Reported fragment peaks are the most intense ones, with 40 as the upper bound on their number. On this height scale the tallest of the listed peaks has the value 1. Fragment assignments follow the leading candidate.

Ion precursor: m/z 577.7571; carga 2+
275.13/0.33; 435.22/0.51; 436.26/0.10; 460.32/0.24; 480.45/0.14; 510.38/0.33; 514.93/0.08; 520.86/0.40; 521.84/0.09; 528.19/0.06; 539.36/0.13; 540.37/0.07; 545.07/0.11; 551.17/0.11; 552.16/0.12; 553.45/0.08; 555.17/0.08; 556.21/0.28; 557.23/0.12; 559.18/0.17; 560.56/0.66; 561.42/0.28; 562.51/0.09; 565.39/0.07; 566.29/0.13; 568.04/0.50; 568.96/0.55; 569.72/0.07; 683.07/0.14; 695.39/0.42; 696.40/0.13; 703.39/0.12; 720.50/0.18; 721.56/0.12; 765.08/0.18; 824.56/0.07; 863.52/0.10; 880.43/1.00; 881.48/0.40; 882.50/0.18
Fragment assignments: 275.13 b2 or y2, 435.22 y3, 436.26 y3 isotope, 460.32 b4, 520.86 y8^2+, 555.17 b5-H2O, 556.21 b5-NH3, 557.23 b5-NH3 isotope, 565.39 y4-NH3, 568.96 precursor-H2O^2+, 695.39 y5, 696.40 y5 isotope, 703.39 b6-NH3, 720.50 b6, 880.43 y7, 881.48 y7 isotope
Peptide: NC[Carbamidomethyl]GQLFC[Carbamidomethyl]QK (confidence 0.99)
Monoisotopic mass: 1153.5008 Da; Explained intensity: 55%; Backbone bonds with an ion: 4 of 8; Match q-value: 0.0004; Protein: WD repeat and FYVE domain-containing protein 3 (Wdfy3, Q6VNB8); Residues: 3460-3468; Protein's organism: Mus musculus; Precursor neutral mass: 1153.500 Da; Order not shown by the fragments: G3-Q4, L5-F6, C7-K9

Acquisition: Sample origin: Mus musculus. The sample: run type: fraction series; material: brain; extract: whole proteome, in-gel tryptic digest; fraction: 1. Digestion enzyme: trypsin. Recorded with CID fragmentation (instrument: LTQ Orbitrap). MS2 resolution: low (0.5 m/z tolerance).